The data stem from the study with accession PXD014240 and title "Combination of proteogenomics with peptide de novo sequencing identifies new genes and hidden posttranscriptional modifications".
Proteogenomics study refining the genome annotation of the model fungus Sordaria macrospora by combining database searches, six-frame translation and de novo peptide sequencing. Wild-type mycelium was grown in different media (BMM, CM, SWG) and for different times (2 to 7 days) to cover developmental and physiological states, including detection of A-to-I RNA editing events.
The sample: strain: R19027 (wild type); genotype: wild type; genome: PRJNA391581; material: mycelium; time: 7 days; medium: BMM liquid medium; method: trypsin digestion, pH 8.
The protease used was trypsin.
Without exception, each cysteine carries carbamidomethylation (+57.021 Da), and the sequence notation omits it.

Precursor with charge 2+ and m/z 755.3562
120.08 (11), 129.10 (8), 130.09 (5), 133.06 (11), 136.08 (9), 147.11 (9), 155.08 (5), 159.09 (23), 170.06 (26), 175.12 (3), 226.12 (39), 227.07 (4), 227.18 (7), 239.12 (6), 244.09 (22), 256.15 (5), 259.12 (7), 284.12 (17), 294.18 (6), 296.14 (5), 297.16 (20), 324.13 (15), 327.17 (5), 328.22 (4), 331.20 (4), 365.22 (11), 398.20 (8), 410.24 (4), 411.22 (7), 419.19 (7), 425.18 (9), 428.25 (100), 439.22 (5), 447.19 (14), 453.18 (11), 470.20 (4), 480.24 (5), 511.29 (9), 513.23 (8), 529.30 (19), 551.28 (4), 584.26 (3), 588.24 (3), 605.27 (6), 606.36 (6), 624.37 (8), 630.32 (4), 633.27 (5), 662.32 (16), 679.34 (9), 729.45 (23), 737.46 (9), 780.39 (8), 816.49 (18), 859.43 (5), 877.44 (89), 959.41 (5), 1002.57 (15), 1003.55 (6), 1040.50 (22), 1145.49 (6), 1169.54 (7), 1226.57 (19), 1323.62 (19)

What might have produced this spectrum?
{"WPGEYPTGAADAFK": "almost certain, 99%"}

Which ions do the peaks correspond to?
Imm-F = 120.08, y1-H2O = 129.10, y1-NH3 = 130.09, Imm-Y = 136.08, y1 = 147.11, Imm-W = 159.09, a2 = 256.15, internal-PGE = 284.12, y2 = 294.18, internal-PTGA = 327.17, y3 = 365.22, internal-PTGAA = 398.20, internal-YPTG = 419.19, y9++ = 439.22, internal-PGEY = 447.19, b4 = 470.20, y4 = 480.24, internal-PTGAAD = 513.23, y5 = 551.28, y12-NH3++ = 605.27, b5 = 633.27, y13++ = 662.32, y7 = 679.34, y8 = 780.39, y9-H2O = 859.43, y9 = 877.44, y10 = 1040.50, b11 = 1145.49, y11 = 1169.54, y12 = 1226.57, y13 = 1323.62

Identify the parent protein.
Cholesterol oxidase (SMACR_07547, A0A8S8ZZV0), residues 165 to 178.